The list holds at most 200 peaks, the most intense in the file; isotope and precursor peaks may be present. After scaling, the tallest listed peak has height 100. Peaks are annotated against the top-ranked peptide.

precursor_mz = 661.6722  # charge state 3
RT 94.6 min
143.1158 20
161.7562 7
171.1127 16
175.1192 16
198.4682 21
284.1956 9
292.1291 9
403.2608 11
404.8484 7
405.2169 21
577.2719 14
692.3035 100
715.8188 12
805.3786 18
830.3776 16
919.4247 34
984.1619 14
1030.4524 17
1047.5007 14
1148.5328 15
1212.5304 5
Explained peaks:
  175.1192 y1
  577.2719 y4
  692.3035 y5
  805.3786 y6
  919.4247 y7
  1047.5007 y8
  1148.5328 y9
  171.1127 b2
  284.1956 b3
  1030.4524 y8-NH3
  143.1158 a2
  292.1291 YQ internal
Peptide matches: {"GLLYQLFTQNIDC(cam)LER": "99%"}
Mods: carbamidomethylation on C13
Elemental formula: C88H139N23O27S
Mass error: +0.8 ppm
Intensity explained: 71%
Backbone bonds with an ion: 9 of 15
Protein: NAD-dependent protein deacetylase (SMACR_01219, A0A8S8ZNY2)

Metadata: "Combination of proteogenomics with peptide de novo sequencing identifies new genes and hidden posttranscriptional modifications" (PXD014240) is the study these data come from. The sample derives from Sordaria macrospora. Digestion protease: trypsin.